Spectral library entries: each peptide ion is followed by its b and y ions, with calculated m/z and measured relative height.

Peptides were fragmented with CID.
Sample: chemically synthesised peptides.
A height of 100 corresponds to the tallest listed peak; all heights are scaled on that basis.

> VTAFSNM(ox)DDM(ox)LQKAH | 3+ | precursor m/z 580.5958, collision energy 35
201.123 4 <b_2>
227.114 1 <y_2>
242.137 1 <y_4 2+>
272.160 1 <b_3>
298.679 1 <y_5 2+>
355.209 1 <y_3>
372.197 1 <y_6 2+>
419.229 1 <b_4>
429.711 1 <y_7 2+>
483.267 1 <y_4>
487.224 1 <y_8 2+>
506.261 1 <b_5>
560.742 1 <y_9 2+>
596.352 1 <y_5>
617.763 3 <y_10 2+>
620.304 1 <b_6>
661.279 20 <y_11 2+>
734.813 30 <y_12 2+>
743.387 1 <y_6>
757.337 1 <b_13 2+>
767.339 1 <b_7>
770.332 100 <y_13 2+>
792.855 1 <b_14 2+>
820.856 20 <y_14 2+>
858.414 1 <y_7>
882.366 1 <b_8>
973.441 1 <y_8>
997.393 1 <b_9>
1144.429 1 <b_10>
1257.513 1 <b_11>
1321.551 1 <y_11>
1385.571 1 <b_12>

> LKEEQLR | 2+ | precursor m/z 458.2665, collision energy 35
175.119 4 <y_1>
242.186 15 <b_2>
273.156 1 <y_4 2+>
288.203 3 <y_2>
314.669 1 <b_5 2+>
337.677 1 <y_5 2+>
371.211 8 <b_6 2+>
371.229 8 <b_3>
401.725 27 <y_6 2+>
416.262 8 <y_3>
500.271 3 <b_4>
545.304 18 <y_4>
628.330 1 <b_5>
674.347 100 <y_5>
741.414 4 <b_6>
802.442 2 <y_6>

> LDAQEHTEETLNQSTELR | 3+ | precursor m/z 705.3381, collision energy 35
209.126 1 <y_3 2+>
229.118 2 <b_2>
288.203 12 <y_2>
300.155 1 <b_3>
367.196 3 <y_6 2+>
398.185 1 <b_7 2+>
417.246 9 <y_3>
424.217 8 <y_7 2+>
428.214 1 <b_4>
480.759 6 <y_8 2+>
518.293 32 <y_4>
527.228 8 <b_9 2+>
531.283 5 <y_9 2+>
557.257 1 <b_5>
577.752 24 <b_10 2+>
595.804 2 <y_10 2+>
605.325 64 <y_5>
660.326 2 <y_11 2+>
691.315 36 <b_12 2+>
694.315 100 <b_6>
710.849 1 <y_12 2+>
733.384 35 <y_6>
755.344 62 <b_13 2+>
779.379 3 <y_13 2+>
795.363 2 <b_7>
843.900 3 <y_14 2+>
847.427 87 <y_7>
849.384 12 <b_15 2+>
907.929 2 <y_15 2+>
913.906 14 <b_16 2+>
924.406 5 <b_8>
943.448 19 <y_16 2+>
960.511 7 <y_8>
1053.448 10 <b_9>
1061.559 3 <y_9>
1154.496 13 <b_10>
1190.601 1 <y_10>
1267.580 11 <b_11>
1319.644 1 <y_11>
1381.623 2 <b_12>
1509.682 1 <b_13>
1596.714 1 <b_14>

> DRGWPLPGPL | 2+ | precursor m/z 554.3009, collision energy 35
229.155 23 <y_2>
272.135 1 <b_2>
286.176 3 <y_3>
329.157 3 <b_3>
363.190 1 <b_6 2+>
383.229 86 <y_4>
411.716 2 <b_7 2+>
440.227 4 <b_8 2+>
488.754 50 <b_9 2+>
496.313 8 <y_5>
496.787 8 <y_9 2+>
515.236 27 <b_4>
593.366 22 <y_6>
612.289 2 <b_5>
725.373 100 <b_6>
779.445 10 <y_7>
822.426 2 <b_7>
836.466 1 <y_8>
879.447 10 <b_8>
976.500 23 <b_9>
992.568 1 <y_9>

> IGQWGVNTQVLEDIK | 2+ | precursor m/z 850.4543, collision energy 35
260.197 6 <y_2>
299.171 9 <b_3>
375.224 11 <y_3>
473.266 1 <y_8 2+>
485.251 13 <b_4>
504.266 20 <y_4>
530.288 2 <y_9 2+>
542.272 7 <b_5>
608.333 2 <y_11 2+>
617.350 38 <y_5>
641.341 20 <b_6>
701.372 17 <y_12 2+>
716.419 23 <y_6>
755.383 9 <b_7>
765.402 18 <y_13 2+>
793.912 12 <y_14 2+>
844.477 1 <y_7>
856.431 1 <b_8>
945.525 28 <y_8>
984.490 7 <b_9>
1059.568 97 <y_9>
1083.558 18 <b_10>
1158.636 28 <y_10>
1196.642 14 <b_11>
1215.658 100 <y_11>
1325.685 13 <b_12>
1401.737 41 <y_12>
1440.712 22 <b_13>
1553.796 10 <b_14>

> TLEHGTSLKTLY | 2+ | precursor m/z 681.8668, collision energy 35
182.081 1 <y_1>
215.139 6 <b_2>
295.165 14 <y_2>
320.158 1 <b_6 2+>
344.182 3 <b_3>
396.213 3 <y_3>
413.239 1 <y_7 2+>
420.217 1 <b_8 2+>
481.241 10 <b_4>
484.264 9 <b_9 2+>
510.280 17 <y_9 2+>
524.308 12 <y_4>
534.788 35 <b_10 2+>
538.262 5 <b_5>
574.801 8 <y_10 2+>
591.330 100 <b_11 2+>
631.343 2 <y_11 2+>
637.392 5 <y_5>
639.310 8 <b_6>
724.424 4 <y_6>
726.342 4 <b_7>
825.472 4 <y_7>
839.426 23 <b_8>
882.493 16 <y_8>
967.521 33 <b_9>
1019.552 8 <y_9>
1068.568 15 <b_10>
1148.595 3 <y_10>
1181.652 4 <b_11>
1261.679 1 <y_11>

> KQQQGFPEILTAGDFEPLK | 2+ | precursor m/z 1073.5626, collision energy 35
357.250 13 <y_3>
385.219 2 <b_3>
486.292 2 <y_4>
513.278 1 <b_4>
570.299 1 <b_5>
585.319 1 <b_10 2+>
602.335 1 <y_11 2+>
633.361 20 <y_5>
666.856 1 <y_12 2+>
671.362 1 <b_12 2+>
715.382 2 <y_13 2+>
717.368 15 <b_6>
748.388 3 <y_6>
757.386 1 <b_14 2+>
788.917 1 <y_14 2+>
805.409 11 <y_7>
814.421 2 <b_7>
817.427 1 <y_15 2+>
876.446 11 <y_8>
881.457 2 <y_16 2+>
895.441 1 <b_16 2+>
943.463 6 <b_8>
945.486 3 <y_17 2+>
977.494 24 <y_9>
1000.510 10 <b_18 2+>
1009.515 11 <y_18 2+>
1056.547 18 <b_9>
1090.578 15 <y_10>
1169.631 12 <b_10>
1203.662 12 <y_11>
1270.679 6 <b_11>
1332.705 3 <y_12>
1341.716 6 <b_12>
1398.738 2 <b_13>
1429.757 100 <y_13>
1513.765 24 <b_14>
1576.826 7 <y_14>
1633.847 16 <y_15>
1660.833 4 <b_15>
1761.906 5 <y_16>
1789.875 21 <b_16>
1886.928 1 <b_17>
1889.964 3 <y_17>

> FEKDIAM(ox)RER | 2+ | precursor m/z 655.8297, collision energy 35
304.162 8 <y_2>
352.684 3 <b_6 2+>
396.213 50 <y_6 2+>
405.213 12 <b_3>
426.202 5 <b_7 2+>
504.253 5 <b_8 2+>
517.774 100 <y_8 2+>
520.240 82 <b_4>
568.774 17 <b_9 2+>
582.296 5 <y_9 2+>
607.298 94 <y_4>
633.324 57 <b_5>
704.361 5 <b_6>
791.419 47 <y_6>
906.446 4 <y_7>
1007.498 7 <b_8>
1136.541 35 <b_9>
1163.584 11 <y_9>

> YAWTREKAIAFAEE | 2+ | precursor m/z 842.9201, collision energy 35
277.103 4 <y_2>
348.140 10 <y_3>
421.187 4 <b_3>
468.240 1 <b_7 2+>
495.209 16 <y_4>
503.759 4 <b_8 2+>
504.256 4 <y_9 2+>
522.235 4 <b_4>
560.301 5 <b_9 2+>
566.246 13 <y_5>
582.306 3 <y_10 2+>
595.819 7 <b_10 2+>
632.830 4 <y_11 2+>
669.354 25 <b_11 2+>
678.336 15 <b_5>
679.330 11 <y_6>
704.872 15 <b_12 2+>
725.870 19 <y_12 2+>
750.367 7 <y_7>
761.388 9 <y_13 2+>
769.394 52 <b_13 2+>
807.378 23 <b_6>
878.462 7 <y_8>
935.473 41 <b_7>
1006.510 33 <b_8>
1007.504 14 <y_9>
1119.595 100 <b_9>
1163.605 7 <y_10>
1190.632 60 <b_10>
1264.653 5 <y_11>
1337.700 11 <b_11>
1408.737 4 <b_12>
1450.733 2 <y_12>
1537.780 1 <b_13>